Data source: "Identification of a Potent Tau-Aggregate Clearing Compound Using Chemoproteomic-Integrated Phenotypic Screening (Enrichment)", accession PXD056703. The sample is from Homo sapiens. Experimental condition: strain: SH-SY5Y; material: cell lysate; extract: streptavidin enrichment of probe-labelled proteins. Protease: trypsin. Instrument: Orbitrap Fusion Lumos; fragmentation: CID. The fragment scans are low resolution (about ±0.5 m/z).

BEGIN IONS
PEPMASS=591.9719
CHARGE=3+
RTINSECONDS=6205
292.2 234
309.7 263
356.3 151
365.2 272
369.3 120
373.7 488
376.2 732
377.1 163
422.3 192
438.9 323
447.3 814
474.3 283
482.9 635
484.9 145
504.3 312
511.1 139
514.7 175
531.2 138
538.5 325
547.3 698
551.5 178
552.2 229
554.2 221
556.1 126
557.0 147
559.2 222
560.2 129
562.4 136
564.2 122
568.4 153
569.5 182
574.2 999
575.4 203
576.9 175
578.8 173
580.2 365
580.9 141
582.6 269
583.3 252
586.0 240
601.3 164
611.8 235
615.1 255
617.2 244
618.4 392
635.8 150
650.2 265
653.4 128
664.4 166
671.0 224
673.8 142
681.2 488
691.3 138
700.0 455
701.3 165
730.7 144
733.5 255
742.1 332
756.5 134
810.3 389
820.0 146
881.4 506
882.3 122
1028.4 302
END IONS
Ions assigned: 447.3 = y5 2+, 376.2 = y1, 547.3 = y7 2+, 482.9 = y6 2+, 881.4 = b7, 373.7 = y4 2+, 681.2 = b5, 700.0 = b11 2+, 618.4 = y3, 810.3 = b6, 742.1 = y10 2+, 504.3 = y2, 1028.4 = b8, 309.7 = y3 2+, 586.0 = prec-H2O 3+, 611.8 = y8 2+, 552.2 = b4, 514.7 = b8 2+, 578.8 = b9 2+, 601.3 = y3-NH3, 377.1 = y1 isotope, 635.8 = b10 2+, 882.3 = b7 isotope
Candidates, best first:
  YQFIEEAFQNQK(tmt)	likely
  YQFLEEAFQNQK(tmt)	unlikely
I/L variants: identical fragment masses.
Measured neutral mass: 1772.894 Da